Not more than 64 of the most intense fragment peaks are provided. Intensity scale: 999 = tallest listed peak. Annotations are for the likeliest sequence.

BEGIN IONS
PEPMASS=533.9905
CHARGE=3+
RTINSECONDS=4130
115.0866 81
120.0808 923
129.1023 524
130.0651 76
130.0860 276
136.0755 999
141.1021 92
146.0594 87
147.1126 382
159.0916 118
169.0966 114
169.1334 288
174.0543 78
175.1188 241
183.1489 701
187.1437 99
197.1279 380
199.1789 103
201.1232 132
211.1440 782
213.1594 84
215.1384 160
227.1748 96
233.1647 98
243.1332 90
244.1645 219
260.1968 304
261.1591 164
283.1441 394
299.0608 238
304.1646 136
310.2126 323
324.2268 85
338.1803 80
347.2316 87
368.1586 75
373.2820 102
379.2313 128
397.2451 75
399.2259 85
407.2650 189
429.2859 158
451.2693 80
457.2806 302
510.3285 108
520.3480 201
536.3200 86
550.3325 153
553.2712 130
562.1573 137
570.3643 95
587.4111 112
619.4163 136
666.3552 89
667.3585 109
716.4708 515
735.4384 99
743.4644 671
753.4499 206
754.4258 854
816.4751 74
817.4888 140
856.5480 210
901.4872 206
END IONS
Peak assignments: 120.0808: immonium F; 129.1023: y1-H2O; 130.0860: y1-NH3; 147.1126: y1; 260.1968: y2; 310.2126: y5++; 407.2650: y3; 457.2806: internal-PVIF; 520.3480: y4; 570.3643: internal-PVIFI; 619.4163: y5; 716.4708: y6; 735.4384: b7-H2O; 753.4499: b7
Match: LKELTPAMPVIFIK
Match confidence: almost certain
Error: +1.7 ppm; Precursor neutral mass: 1598.950 Da

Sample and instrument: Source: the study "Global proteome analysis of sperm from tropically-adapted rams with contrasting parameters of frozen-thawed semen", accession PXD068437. Derived from Ovis aries. The sample: strain: hair sheep. Digest: trypsin. Analysis was carried out on Q Exactive Plus.